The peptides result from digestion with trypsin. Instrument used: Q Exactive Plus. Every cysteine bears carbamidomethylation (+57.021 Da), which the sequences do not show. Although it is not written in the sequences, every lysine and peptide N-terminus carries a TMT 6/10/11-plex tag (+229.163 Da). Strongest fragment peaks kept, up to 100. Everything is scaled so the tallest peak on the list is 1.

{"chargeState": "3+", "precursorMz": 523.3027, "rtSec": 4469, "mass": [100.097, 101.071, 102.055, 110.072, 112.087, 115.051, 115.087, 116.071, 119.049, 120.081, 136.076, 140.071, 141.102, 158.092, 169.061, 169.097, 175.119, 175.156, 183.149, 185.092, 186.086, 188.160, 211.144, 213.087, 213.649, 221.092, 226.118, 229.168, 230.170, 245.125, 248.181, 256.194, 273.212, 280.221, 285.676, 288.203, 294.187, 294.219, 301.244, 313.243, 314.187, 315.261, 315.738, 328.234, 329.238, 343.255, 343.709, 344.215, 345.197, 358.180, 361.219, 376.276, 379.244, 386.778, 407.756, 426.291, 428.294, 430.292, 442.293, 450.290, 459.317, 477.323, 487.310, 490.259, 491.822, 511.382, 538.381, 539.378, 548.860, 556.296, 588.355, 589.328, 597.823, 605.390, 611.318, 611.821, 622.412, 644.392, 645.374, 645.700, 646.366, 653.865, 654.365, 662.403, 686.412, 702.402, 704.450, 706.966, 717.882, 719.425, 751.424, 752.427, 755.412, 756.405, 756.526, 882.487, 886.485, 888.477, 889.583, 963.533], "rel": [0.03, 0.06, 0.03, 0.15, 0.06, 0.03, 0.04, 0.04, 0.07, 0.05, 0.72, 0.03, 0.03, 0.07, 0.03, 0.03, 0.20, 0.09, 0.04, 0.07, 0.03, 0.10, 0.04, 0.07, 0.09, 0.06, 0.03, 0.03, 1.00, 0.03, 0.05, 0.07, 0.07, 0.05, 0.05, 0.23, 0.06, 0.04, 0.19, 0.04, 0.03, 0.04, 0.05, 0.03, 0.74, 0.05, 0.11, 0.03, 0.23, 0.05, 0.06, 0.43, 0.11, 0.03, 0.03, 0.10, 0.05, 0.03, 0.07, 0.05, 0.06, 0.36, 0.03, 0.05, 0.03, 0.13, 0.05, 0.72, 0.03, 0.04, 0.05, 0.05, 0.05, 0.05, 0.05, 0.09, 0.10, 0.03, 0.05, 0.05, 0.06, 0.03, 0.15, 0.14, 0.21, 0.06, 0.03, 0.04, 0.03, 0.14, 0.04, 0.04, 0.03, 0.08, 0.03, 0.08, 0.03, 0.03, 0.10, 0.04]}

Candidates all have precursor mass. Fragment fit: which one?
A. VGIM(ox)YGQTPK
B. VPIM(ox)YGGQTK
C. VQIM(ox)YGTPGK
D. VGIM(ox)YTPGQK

Choice B (VPIM(ox)YGGQTK).

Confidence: confident
Fragment matches: 101.071: Imm-Q | 115.051: GG internal | 136.076: Imm-Y | 158.092: GQ-CO internal | 183.149: PI-CO internal | 186.086: GQ internal | 211.144: PI internal | 221.092: YG internal | 230.170: whole tag | 294.187: y3-H2O 2+ | 301.244: a1 | 329.238: b1 | 358.180: PIM(ox) internal | 376.276: y1 | 426.291: b2 | 459.317: y2-H2O | 477.323: y2 | 511.382: a3 | 539.378: b3 | 588.355: y3-NH3 | 611.821: y9-NH3 2+ | 622.412: b4-CH4SO | 644.392: y4-H2O | 645.374: y4-NH3 | 662.403: y4 | 686.412: b4 | 702.402: y5-NH3 | 719.425: y5 | 882.487: y6 | 888.477: b6-H2O